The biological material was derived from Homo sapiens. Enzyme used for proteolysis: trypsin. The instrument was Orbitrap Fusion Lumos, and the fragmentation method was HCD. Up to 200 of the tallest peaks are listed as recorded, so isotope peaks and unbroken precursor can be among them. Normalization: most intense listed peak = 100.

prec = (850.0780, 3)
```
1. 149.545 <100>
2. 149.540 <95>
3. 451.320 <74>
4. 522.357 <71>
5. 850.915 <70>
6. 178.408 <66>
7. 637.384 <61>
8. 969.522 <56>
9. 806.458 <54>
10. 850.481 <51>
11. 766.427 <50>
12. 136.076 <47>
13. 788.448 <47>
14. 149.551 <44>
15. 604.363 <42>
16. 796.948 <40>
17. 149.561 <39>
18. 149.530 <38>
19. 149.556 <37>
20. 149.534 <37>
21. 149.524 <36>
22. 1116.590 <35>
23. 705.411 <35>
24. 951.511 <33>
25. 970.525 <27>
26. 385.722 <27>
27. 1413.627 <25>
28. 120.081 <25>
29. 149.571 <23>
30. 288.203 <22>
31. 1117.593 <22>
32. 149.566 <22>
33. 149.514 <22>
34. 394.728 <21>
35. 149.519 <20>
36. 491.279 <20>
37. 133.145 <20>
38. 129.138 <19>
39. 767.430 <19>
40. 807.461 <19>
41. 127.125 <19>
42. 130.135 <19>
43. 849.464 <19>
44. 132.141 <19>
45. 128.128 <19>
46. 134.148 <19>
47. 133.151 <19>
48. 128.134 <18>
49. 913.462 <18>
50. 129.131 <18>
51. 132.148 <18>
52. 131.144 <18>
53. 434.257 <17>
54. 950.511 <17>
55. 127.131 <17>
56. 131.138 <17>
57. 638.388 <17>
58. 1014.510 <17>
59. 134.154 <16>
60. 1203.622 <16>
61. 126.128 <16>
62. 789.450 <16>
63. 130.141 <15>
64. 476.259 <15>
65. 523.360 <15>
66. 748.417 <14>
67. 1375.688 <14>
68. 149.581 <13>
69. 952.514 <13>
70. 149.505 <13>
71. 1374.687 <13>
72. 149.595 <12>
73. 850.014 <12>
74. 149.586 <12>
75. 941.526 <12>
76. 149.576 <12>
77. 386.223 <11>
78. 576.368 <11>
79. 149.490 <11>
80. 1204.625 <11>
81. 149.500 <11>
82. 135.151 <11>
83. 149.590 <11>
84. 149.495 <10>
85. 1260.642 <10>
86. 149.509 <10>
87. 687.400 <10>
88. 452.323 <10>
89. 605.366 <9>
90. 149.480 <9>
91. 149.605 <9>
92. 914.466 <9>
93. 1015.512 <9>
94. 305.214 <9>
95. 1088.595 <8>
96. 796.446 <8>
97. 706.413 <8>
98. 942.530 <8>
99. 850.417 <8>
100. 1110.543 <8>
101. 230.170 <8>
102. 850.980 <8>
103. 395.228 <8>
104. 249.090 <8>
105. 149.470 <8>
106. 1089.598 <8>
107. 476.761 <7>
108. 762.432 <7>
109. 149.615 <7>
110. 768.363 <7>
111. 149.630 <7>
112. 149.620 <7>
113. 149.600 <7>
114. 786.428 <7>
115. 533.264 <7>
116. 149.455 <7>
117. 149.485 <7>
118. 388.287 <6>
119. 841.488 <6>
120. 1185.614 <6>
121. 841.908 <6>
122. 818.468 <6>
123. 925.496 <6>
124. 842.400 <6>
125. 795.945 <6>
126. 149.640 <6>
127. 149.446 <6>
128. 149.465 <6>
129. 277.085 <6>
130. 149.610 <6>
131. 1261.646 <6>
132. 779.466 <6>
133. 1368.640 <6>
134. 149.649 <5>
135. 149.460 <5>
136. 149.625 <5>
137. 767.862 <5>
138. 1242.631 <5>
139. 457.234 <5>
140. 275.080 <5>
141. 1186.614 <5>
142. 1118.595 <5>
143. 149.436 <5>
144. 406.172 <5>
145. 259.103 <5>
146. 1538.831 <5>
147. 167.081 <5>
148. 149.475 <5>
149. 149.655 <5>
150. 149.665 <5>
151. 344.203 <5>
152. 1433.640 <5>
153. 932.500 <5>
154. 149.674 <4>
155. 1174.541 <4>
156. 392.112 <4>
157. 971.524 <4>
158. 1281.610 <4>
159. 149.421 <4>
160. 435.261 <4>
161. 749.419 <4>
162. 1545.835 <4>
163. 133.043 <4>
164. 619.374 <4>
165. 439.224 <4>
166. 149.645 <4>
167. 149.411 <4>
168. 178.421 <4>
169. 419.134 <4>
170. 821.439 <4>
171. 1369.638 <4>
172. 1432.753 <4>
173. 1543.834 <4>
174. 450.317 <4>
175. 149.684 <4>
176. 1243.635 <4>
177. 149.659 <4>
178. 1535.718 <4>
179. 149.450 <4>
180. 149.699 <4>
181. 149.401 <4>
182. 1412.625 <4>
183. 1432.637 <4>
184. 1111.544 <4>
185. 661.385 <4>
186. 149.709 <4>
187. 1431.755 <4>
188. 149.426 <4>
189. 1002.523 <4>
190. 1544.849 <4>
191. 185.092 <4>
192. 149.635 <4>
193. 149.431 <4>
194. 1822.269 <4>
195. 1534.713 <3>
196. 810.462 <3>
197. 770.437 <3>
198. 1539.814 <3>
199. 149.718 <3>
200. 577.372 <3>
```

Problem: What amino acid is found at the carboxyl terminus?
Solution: K (lysine).

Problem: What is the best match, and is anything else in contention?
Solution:
1. (+304.21)-EGITTYFSGNC(+57.02)TM(+15.99)EDAK(+304.21) (prob. 99%)

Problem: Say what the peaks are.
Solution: 451.320 = y1 +K(+304.21), 522.357 = y2 +A, 637.384 = y3 +D, 766.427 = y4 +E, 913.462 = y5 +M(+15.99), 457.234 = y5^2, 1014.510 = y6 +T, 1174.541 = y7 +C(+57.02), 1432.637 = y10 +SGN, 434.257 = b1 +(+304.21)-E, 491.279 = b2 +G, 604.363 = b3 +I, 705.411 = b4 +T, 806.458 = b5 +T, 969.522 = b6 +Y, 1116.590 = b7 +F, 1203.622 = b8 +S, 1260.642 = b9 +G, 1374.687 = b10 +N, 1534.713 = b11 +C(+57.02), 619.374 = y3-H2O, 748.417 = y4-H2O, 849.464 = y5-CH4SO, 950.511 = y6-CH4SO, 1110.543 = y7-CH4SO, 1281.610 = y9-CH4SO, 1368.640 = y10-CH4SO, 687.400 = b4-H2O, 788.448 = b5-H2O, 951.511 = b6-H2O, 1185.614 = b8-H2O, 1242.631 = b9-H2O, 576.368 = a3, 941.526 = a6, 1088.595 = a7, 249.090 = internal-TM(+15.99), 259.103 = internal-SGN, 275.080 = internal-NC(+57.02), 277.085 = internal-M(+15.99)E, 392.112 = internal-M(+15.99)ED, 406.172 = internal-FSGN, 419.134 = internal-SGNC(+57.02), 120.081 = F immonium, 133.043 = C(cam) immonium, 136.076 = Y immonium, 305.214 = tag ion, 126.128 = reporter, 127.125 = reporter, 127.131 = reporter, 128.128 = reporter, 128.134 = reporter, 129.131 = reporter, 129.138 = reporter, 130.135 = reporter, 130.141 = reporter, 131.138 = reporter, 131.144 = reporter, 132.141 = reporter, 132.148 = reporter, 133.145 = reporter, 133.151 = reporter, 134.148 = reporter, 134.154 = reporter, 135.151 = reporter, 435.261 = b1 iso1, 452.323 = y1 iso1, 523.360 = y2 iso1, 577.372 = a3 iso1, 605.366 = b3 iso1, 638.388 = y3 iso1, 706.413 = b4 iso1, 749.419 = y4-H2O iso1, 767.430 = y4 iso1, 789.450 = b5-H2O iso1, 807.461 = b5 iso1, 914.466 = y5 iso1, 942.530 = a6 iso1, 952.514 = b6-H2O iso1, 970.525 = b6 iso1, 971.524 = b6 iso2, 1015.512 = y6 iso1, 1089.598 = a7 iso1, 1111.544 = y7-CH4SO iso1, 1117.593 = b7 iso1, 1118.595 = b7 iso2, 1186.614 = b8-H2O iso1, 1204.625 = b8 iso1, 1243.635 = b9-H2O iso1, 1261.646 = b9 iso1, 1369.638 = y10-CH4SO iso1, 1375.688 = b10 iso1, 1433.640 = y10 iso1, 1535.718 = b11 iso1

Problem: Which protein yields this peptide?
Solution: Dipeptidyl peptidase 3 (DPP3, Q9NY33), residues 166 to 182.

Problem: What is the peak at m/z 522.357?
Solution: The peak at m/z 522.357 is the ion y2, which here means the last 2 residues (AK), charge 1+.

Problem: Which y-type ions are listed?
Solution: y1, y2, y3, y4, y5, y6, y7 and y10.

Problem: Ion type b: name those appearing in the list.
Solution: b1, b2, b3, b4, b5, b6, b7, b8, b9, b10 and b11.